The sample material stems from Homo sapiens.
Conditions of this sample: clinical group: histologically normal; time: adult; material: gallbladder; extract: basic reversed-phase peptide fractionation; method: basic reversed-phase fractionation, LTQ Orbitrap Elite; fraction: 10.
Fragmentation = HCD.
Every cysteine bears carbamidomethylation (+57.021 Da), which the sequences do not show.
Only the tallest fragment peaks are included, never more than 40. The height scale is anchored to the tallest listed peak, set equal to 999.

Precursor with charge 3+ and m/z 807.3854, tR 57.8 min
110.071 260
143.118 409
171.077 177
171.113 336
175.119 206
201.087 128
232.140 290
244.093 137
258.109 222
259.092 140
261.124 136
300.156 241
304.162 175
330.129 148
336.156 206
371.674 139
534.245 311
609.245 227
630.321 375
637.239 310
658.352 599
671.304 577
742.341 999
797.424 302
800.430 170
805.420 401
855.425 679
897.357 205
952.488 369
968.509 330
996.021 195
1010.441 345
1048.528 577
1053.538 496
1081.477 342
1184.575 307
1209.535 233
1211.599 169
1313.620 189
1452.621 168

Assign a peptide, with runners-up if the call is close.
(-17.03)-QVECHPYLAQNELIAHCQAR
Posterior probability: 99%
Runners-up: none found

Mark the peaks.
y1+ = 175.119; y4+ = 534.245; y5+ = 671.304; y5++ = 336.156; y6+ = 742.341; y6++ = 371.674; y7+ = 855.425; y8+ = 968.509; y10+ = 1211.599; b5+ = 637.239; b7+ = 897.357; b8+ = 1010.441; b9+ = 1081.477; b10+ = 1209.535; b12+ = 1452.621; a5+ = 609.245; internal NE = 244.093; internal PY = 261.124; immonium H = 110.071

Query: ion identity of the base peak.
m/z 742.341, ion y6+, the last 6 residues (AHCQAR), charge 1+.